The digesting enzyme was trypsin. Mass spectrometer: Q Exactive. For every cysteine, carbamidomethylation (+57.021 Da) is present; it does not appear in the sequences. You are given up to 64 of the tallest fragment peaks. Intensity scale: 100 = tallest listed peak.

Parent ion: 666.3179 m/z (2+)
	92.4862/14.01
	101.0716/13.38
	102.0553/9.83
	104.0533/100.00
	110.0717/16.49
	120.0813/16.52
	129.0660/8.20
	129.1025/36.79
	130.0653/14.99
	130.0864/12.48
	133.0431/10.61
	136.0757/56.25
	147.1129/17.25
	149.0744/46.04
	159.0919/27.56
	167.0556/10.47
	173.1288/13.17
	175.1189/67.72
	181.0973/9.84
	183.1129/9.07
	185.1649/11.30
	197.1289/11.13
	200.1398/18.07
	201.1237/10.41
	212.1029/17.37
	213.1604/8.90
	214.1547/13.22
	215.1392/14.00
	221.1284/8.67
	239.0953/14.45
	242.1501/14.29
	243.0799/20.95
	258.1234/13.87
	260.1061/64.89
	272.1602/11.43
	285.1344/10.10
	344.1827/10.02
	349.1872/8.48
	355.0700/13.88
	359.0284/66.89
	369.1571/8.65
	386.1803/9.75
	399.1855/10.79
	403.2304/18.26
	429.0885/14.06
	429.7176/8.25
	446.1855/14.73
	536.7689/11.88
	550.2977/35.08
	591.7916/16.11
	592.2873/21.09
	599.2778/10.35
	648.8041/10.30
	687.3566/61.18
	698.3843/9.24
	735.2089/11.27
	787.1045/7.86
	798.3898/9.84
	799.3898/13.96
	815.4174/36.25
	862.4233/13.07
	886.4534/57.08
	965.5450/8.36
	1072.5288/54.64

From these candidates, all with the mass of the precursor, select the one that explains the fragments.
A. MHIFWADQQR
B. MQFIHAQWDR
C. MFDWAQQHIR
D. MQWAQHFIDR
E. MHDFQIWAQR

The answer is D, MQWAQHFIDR.

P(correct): 0.99
Fragment ions: 101.07 (Imm-Q) | 104.05 (Imm-M) | 110.07 (Imm-H) | 120.08 (Imm-F) | 159.09 (Imm-W) | 175.12 (y1) | 243.08 (b2-NH3) | 258.12 (internal-WA) | 260.11 (b2) | 285.13 (internal-HF) | 344.18 (y5 2+) | 386.18 (internal-QWA) | 403.23 (y3) | 446.19 (b3) | 536.77 (y8 2+) | 550.30 (y4) | 591.79 (y9-H2O 2+) | 592.29 (y9-NH3 2+) | 687.36 (y5) | 798.39 (y6-NH3) | 815.42 (y6) | 886.45 (y7) | 1072.53 (y8)